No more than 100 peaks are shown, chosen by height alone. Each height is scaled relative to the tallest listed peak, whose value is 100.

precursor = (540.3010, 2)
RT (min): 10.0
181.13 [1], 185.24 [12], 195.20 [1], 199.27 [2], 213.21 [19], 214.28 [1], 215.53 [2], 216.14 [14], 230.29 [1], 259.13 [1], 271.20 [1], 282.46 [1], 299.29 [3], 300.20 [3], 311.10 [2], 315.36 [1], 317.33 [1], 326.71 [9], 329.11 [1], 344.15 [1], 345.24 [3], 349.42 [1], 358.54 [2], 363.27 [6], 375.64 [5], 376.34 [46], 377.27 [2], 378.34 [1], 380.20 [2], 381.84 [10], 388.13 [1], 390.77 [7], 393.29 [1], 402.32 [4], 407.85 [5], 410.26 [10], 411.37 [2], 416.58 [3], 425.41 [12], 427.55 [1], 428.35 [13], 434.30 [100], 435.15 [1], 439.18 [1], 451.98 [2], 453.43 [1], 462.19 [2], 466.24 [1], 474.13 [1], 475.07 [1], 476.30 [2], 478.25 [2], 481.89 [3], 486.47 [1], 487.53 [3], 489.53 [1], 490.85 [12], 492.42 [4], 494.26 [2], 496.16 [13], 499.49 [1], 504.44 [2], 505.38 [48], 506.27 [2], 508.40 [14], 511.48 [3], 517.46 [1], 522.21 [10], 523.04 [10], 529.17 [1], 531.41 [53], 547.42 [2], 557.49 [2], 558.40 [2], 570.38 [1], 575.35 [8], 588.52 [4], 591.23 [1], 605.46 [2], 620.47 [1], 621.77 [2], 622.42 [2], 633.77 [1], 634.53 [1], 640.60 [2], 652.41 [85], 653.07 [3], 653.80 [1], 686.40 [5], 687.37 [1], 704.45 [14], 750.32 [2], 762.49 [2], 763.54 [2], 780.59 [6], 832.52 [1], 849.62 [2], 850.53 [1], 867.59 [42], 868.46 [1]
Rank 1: VLSQM[+15.9949]EK[+229.1629] (near certain, 99%)
Elemental formula: C43[13C]4H83N10[15N]O15S; Calculated monoisotopic mass: 1078.5895 Da; Precursor error: -1.9 ppm; Intensity explained: 72%; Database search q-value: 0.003; From protein: Aspartate aminotransferase, cytoplasmic (Got1, P05201); Residues: 284-290; Precursor neutral mass: 1078.587 Da
Fragment ions: 185.24 [a2], 213.21 [b2], 300.20 [b3], 376.34 [y1], 377.27 [y1 isotope], 381.84 [y4-H2O^2], 390.77 [y4^2], 410.26 [b4-H2O], 425.41 [y5-H2O^2], 428.35 [b4], 434.30 [y5^2], 490.85 [y6^2], 505.38 [y2], 506.27 [y2 isotope], 531.41 [p-H2O^2], 547.42 [a5], 575.35 [b5], 652.41 [y3], 686.40 [b6-H2O], 704.45 [b6], 780.59 [y4], 867.59 [y5], 868.46 [y5 isotope]

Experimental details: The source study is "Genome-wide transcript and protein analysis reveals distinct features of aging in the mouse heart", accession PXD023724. Origin (species): Mus musculus. Cross-sectional aging study of hearts from genetically diverse Diversity Outbred mice at 6, 12 and 18 months of age, combining transcriptome and TMT proteome data to find age-related changes and genetic loci modulating them. Ten mice of mixed age and sex were labelled per TMT 10-plex batch, and each batch was fractionated. Sample details: strain: Diversity Outbred; material: heart; mixed in run: 10 mice of ages 6, 12 and 18 months, both sexes. Cleaved with trypsin. Fragmentation: CID; instrument: Orbitrap Fusion. The fragment scans are low resolution (about ±0.5 m/z).